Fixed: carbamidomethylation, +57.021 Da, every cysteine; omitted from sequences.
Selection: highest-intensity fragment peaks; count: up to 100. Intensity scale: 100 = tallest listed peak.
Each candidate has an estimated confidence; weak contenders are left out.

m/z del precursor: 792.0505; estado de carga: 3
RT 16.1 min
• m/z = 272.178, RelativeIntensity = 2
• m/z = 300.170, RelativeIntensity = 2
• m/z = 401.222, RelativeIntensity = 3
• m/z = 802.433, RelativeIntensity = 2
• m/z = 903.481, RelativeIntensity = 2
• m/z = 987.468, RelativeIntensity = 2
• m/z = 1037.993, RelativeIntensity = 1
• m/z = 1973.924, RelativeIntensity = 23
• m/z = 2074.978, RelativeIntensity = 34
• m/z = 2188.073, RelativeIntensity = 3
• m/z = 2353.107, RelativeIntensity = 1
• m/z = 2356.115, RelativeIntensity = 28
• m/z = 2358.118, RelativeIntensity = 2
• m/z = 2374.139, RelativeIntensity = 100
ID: WLTPEEEKAEEETTAEPEKK (confidence 0.90)
Theoretical neutral mass: 2373.1224 Da; Explained intensity: 85%; Bond coverage: 5 of 19; Source protein: Glutathione peroxidase (L915_00132, W2JYD6); Organism: Phytophthora nicotianae; Residues the ladder does not order: P4-E12, T14-K20
Fragment annotation: {"272.178": "a2", "300.170": "b2", "401.222": "b3", "802.433": "y7", "903.481": "y8", "987.468": "y17++", "1037.993": "y18++", "1973.924": "y17", "2074.978": "y18", "2188.073": "y19", "2374.139": "precursor"}

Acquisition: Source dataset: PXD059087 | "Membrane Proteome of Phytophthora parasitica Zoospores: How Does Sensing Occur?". Sampled organism(s): Phytophthora nicotianae. The study asks which membrane proteins of Phytophthora parasitica zoospores could mediate environmental sensing, and whether they are polarized between flagella and cell body. Flagella and cell bodies were separated by vortexing, enriched for membrane proteins, gel-fractionated into bands and analysed by label-free LC-MS/MS in four biological replicates per fraction. The sample: material: zoospore flagella membrane fraction; time: zoospore stage; medium: V8 liquid medium, then 2% water agar for 7 days, zoospores released in water; extract: membrane-enriched (Mem-PER), SDS-PAGE gel band in-gel tryptic digest. Digestion: trypsin. Analysis was carried out on timsTOF Pro.